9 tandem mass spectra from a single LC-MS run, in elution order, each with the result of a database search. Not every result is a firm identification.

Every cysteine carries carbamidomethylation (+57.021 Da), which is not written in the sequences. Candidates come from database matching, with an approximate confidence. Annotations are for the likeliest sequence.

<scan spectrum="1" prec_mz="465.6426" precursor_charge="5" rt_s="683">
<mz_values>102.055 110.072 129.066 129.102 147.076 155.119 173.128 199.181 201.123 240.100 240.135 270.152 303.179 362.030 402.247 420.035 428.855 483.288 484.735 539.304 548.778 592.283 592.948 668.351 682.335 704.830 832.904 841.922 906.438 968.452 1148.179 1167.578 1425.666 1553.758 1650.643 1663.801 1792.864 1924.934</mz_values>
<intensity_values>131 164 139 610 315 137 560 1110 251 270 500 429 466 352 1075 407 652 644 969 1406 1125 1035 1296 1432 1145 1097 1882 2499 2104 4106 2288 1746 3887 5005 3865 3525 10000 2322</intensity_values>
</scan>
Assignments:
| m/z | ion |
|---|---|
| 303.18 | y2 |
| 402.25 | y3 |
| 539.30 | y4 |
| 270.15 | y4^2+ |
| 668.35 | y5 |
| 968.45 | y8 |
| 484.74 | y8^2+ |
| 548.78 | y9^2+ |
| 1167.58 | y10 |
| 1425.67 | y12 |
| 1553.76 | y13 |
| 704.83 | y12-NH3^2+ |
| 1663.80 | y14-H2O |
| 832.90 | y14-NH3^2+ |
| 1792.86 | y15-H2O |
| 199.18 | a2 |
| 173.13 | internal IS-CO |
| 201.12 | internal IS |
| 102.06 | imm. E |
| 110.07 | imm. H |
Sequence: IISSIEQKEEAKGNEEHVQR (prob. 90%)
Modified residues: none; Calculated monoisotopic mass: 2323.1768 Da; Order taken from the database: I1-Q7, G13-E15, Q19-R20

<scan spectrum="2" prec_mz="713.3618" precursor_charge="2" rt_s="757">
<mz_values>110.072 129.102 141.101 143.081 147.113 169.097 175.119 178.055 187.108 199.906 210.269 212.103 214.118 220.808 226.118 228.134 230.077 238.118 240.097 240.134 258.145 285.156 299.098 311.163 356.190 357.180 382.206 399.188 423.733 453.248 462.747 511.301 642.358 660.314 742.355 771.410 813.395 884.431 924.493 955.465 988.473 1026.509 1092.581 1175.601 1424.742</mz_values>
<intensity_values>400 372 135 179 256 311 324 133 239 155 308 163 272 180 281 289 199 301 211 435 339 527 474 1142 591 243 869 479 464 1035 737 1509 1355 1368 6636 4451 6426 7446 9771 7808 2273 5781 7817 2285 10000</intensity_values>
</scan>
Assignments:
| m/z | ion |
|---|---|
| 175.12 | y1 |
| 742.36 | y10 |
| 813.40 | y11 |
| 884.43 | y12 |
| 955.47 | y13 |
| 187.11 | b2 |
| 258.15 | b3 |
| 1026.51 | b15 |
| 169.10 | b2-H2O |
| 240.13 | b3-H2O |
| 382.21 | b5-H2O |
| 453.25 | b6-H2O |
| 143.08 | internal AA |
| 214.12 | internal AAA |
| 226.12 | internal AGP |
| 285.16 | internal AAAA |
Sequence: SVAAAAAAAGGGGGGAGPR (prob. 90%)
Modified residues: none; Calculated monoisotopic mass: 1424.7120 Da; Order taken from the database: S1-V2, A16-P18

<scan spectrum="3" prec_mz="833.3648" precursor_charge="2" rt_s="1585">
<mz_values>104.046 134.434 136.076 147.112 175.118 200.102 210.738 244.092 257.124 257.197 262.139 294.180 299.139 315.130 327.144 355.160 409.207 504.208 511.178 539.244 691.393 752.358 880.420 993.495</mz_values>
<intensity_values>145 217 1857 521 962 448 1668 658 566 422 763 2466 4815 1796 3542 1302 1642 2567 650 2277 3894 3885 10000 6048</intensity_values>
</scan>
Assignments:
| m/z | ion |
|---|---|
| 147.11 | y1 |
| 262.14 | y2 |
| 409.21 | y3 |
| 752.36 | y6 |
| 880.42 | y8 |
| 993.50 | y9 |
| 299.14 | a2 |
| 200.10 | internal AQ |
| 257.12 | internal GAQ |
| 136.08 | imm. Y |
Sequence: YYGCELGAQTNFDK (prob. 90%)
Modified residues: only the fixed ones; Calculated monoisotopic mass: 1664.7141 Da; Order taken from the database: Y1-E5, G7-A8, Q9-N11

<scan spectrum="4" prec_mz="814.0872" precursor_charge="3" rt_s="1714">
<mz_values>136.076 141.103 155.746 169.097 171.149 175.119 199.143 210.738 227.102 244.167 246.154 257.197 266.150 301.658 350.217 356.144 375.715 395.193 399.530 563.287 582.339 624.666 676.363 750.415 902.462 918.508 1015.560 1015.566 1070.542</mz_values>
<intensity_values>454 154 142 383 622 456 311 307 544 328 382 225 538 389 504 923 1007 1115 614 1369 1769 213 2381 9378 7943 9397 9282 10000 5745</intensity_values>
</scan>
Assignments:
| m/z | ion |
|---|---|
| 175.12 | y1 |
| 246.15 | y2 |
| 582.34 | y6 |
| 750.42 | y8 |
| 375.72 | y8^2+ |
| 918.51 | y10 |
| 1015.57 | y11 |
| 676.36 | b7 |
| 902.46 | b9 |
| 1070.54 | b11 |
| 141.10 | internal PA-CO |
| 169.10 | internal PA |
| 227.10 | internal PE |
| 266.15 | internal PAP |
| 356.14 | internal PEE |
| 395.19 | internal PAPE |
Sequence: LPAPEPAPEPAPEEPPAPAPAPAAR (prob. 90%)
Modified residues: none; Calculated monoisotopic mass: 2439.2434 Da; Order taken from the database: L1-A7, P8-E9, P10-A11, P12-E14, P16-A17, P18-A19, P20-A23

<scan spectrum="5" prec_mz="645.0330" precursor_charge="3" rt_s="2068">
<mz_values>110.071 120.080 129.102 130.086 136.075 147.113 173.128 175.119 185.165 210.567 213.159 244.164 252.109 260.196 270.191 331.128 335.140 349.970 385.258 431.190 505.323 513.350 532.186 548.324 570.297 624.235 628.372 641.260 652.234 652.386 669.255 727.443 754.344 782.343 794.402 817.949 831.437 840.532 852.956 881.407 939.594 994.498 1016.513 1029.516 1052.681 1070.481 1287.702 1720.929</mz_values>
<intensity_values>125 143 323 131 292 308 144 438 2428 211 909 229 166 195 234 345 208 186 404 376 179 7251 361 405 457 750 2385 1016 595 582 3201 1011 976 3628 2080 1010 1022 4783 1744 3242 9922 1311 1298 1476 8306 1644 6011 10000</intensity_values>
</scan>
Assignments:
| m/z | ion |
|---|---|
| 147.11 | y1 |
| 244.16 | y2 |
| 513.35 | y4 |
| 628.37 | y5 |
| 727.44 | y6 |
| 840.53 | y7 |
| 939.59 | y8 |
| 1052.68 | y9 |
| 652.39 | y11^2+ |
| 1720.93 | y16 |
| 213.16 | b2 |
| 881.41 | b9 |
| 994.50 | b10 |
| 129.10 | y1-H2O |
| 130.09 | y1-NH3 |
| 1287.70 | b13-H2O |
| 185.17 | a2 |
| 252.11 | internal NH |
| 270.19 | internal LR |
| 110.07 | imm. H |
Sequence: LVSGGTDNHIVLVDLRPK (prob. 99%)
Modified residues: none; Calculated monoisotopic mass: 1932.0793 Da; Order taken from the database: L1-V2, S3-D7, N8-H9, L15-R16

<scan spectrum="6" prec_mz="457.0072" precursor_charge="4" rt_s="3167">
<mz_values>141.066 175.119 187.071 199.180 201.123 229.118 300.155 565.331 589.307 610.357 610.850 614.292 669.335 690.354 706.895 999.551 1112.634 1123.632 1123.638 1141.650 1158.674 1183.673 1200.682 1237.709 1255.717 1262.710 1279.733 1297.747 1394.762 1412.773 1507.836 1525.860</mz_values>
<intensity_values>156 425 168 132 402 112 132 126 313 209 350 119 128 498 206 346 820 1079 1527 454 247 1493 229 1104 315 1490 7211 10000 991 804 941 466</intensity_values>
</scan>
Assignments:
| m/z | ion |
|---|---|
| 175.12 | y1 |
| 565.33 | y9^2+ |
| 1297.75 | y11 |
| 1412.77 | y12 |
| 706.90 | y12^2+ |
| 1525.86 | y13 |
| 187.07 | b2 |
| 300.16 | b3 |
| 999.55 | y8-NH3 |
| 1112.63 | y9-NH3 |
| 1183.67 | y10-NH3 |
| 1279.73 | y11-H2O |
| 1394.76 | y12-H2O |
| 1507.84 | y13-H2O |
| 201.12 | internal DI-CO |
| 229.12 | internal DI |
Sequence: ADILDPALLRPGRFDR (prob. 90%)
Modified residues: none; Calculated monoisotopic mass: 1824.0006 Da; Order taken from the database: A1-D2, P6-A7, L8-D15

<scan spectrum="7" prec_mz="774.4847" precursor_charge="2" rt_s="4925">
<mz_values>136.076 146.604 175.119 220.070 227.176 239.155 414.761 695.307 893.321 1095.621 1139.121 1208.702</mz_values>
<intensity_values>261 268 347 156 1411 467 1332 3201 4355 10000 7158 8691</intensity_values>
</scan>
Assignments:
| m/z | ion |
|---|---|
| 175.12 | y1 |
| 1095.62 | y12 |
| 1208.70 | y13 |
| 227.18 | b2 |
Sequence: LLILGGGPAGVILAQR (prob. 90%)
Modified residues: none; Calculated monoisotopic mass: 1546.9559 Da; Order taken from the database: G5-Q15

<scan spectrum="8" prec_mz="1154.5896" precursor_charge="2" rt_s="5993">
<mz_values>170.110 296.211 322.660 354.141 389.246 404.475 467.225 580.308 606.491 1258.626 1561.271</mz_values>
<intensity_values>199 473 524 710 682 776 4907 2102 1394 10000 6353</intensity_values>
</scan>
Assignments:
| m/z | ion |
|---|---|
| 389.25 | y3 |
| 1258.63 | y11 |
| 354.14 | b4 |
| 467.23 | b5 |
| 580.31 | b6 |
Sequence: [Gln->pyro-Glu]-QAGNLLLLDEPTNDLDVDTLR (prob. 90%)
Modified residues: cyclisation to pyroglutamate on the N-terminus; Calculated monoisotopic mass: 2307.1594 Da; Order taken from the database: Q1-N4, L7-E10, P11-D18, T19-R21

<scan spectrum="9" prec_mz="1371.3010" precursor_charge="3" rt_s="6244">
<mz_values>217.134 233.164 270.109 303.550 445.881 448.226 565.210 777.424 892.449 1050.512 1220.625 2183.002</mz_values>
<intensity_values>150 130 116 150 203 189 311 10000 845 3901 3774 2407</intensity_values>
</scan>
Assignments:
| m/z | ion |
|---|---|
| 777.42 | y6 |
| 892.45 | y7 |
| 1050.51 | y9 |
| 1220.63 | y11 |
| 2183.00 | y20 |
| 217.13 | y3-NH3^2+ |
| 233.16 | a2 |
| 270.11 | internal PGD |
Sequence: FLGPFSEGDTPAYLTGEFPGDYGWDTAGLSADPETFKR (prob. 60%) / something else (prob. 40%)

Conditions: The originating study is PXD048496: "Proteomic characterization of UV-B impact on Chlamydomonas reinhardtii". Taxonomy: Chlamydomonas reinhardtii. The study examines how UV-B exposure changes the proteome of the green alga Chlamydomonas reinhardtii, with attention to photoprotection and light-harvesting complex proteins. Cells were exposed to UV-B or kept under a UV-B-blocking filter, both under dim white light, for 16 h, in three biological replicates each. Conditions of this sample: material: cells, membrane-enriched pellet; treatment: UV-B; time: 16 h; medium: High Salt Medium. Digestion was done with trypsin. The data come from Q Exactive HF.